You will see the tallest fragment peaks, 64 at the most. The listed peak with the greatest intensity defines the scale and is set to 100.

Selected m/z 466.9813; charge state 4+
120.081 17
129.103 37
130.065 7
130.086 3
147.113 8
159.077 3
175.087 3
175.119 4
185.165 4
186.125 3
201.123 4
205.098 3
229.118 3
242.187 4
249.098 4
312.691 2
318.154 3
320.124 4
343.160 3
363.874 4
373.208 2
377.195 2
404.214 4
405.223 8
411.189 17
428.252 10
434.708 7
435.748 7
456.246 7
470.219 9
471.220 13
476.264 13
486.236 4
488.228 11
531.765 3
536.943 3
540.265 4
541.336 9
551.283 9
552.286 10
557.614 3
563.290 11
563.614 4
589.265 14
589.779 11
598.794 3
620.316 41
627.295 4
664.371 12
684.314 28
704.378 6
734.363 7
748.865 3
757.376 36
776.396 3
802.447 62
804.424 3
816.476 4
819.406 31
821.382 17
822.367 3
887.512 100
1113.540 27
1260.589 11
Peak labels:
mz,ion
175.119,y1
540.265,y4
627.295,y5
684.314,y6
821.382,y7
411.189,y7++
531.765,y9++
589.265,y10++
242.187,b2
428.252,b4
541.336,b5
405.223,y3-CH4SO
476.264,y4-CH4SO
620.316,y6-CH4SO
757.376,y7-CH4SO
1113.540,y10-CH4SO
1260.589,y11-CH4SO
120.081,imm F
Best hit: LKGELM[Oxidation]DLQHGSAFM[Oxidation]R, near certain, 99%
Modified residues: oxidation on M6 and oxidation on M15; Matched intensity: 37%; Taxon: Trichoplusia ni; Measured neutral mass: 1863.896 Da

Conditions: Organisms in this study: Spodoptera frugiperda and Trichoplusia ni. Sample conditions: strain: High Five; material: cells; extract: tryptic peptides, high pH reversed-phase prefractionated; method: MaxQuant Andromeda peak list, HCD FTMS. Digest: trypsin. The peak lists were processed by MaxQuant, which moves fragments of known charge to their 1+ m/z.